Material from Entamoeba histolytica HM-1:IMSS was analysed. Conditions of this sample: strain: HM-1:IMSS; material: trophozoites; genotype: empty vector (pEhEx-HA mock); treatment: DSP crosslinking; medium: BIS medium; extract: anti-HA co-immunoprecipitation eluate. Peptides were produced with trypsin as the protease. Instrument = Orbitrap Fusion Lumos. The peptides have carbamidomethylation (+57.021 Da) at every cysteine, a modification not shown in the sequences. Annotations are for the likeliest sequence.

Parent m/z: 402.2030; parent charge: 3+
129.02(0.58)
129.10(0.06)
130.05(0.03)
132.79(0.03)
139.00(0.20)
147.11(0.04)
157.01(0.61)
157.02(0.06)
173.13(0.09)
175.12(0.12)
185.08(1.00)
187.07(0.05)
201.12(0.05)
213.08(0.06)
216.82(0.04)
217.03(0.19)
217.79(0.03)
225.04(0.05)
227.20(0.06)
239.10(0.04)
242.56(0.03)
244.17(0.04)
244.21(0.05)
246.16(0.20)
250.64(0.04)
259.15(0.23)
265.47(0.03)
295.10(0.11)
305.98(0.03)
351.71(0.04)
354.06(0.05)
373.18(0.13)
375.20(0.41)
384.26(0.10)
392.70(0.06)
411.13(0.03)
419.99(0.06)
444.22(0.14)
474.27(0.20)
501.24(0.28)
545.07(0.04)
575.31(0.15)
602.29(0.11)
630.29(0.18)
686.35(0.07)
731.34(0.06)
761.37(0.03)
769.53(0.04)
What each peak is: {"175.12": "y1 +R", "246.16": "y2 +A", "375.20": "y3 +E", "474.27": "y4 +V", "575.31": "y5 +T", "761.37": "y7 +GE", "373.18": "b3 +RSE", "444.22": "b4 +A", "501.24": "b5 +G", "630.29": "b6 +E", "731.34": "b7 +T", "686.35": "y6-H2O", "602.29": "a6"}
Top candidate: RSEAGETVEAR
ID confidence: very strong, 99%
Mods: none | Molecular formula: C47H81N17O20 | Mass error: +2.3 ppm | From protein: MuT/nudix family protein (EHI_097930, C4M491) | Protein positions: 184-194 | Protein's organism: Entamoeba histolytica | Residues whose order the peaks leave open: R1-E3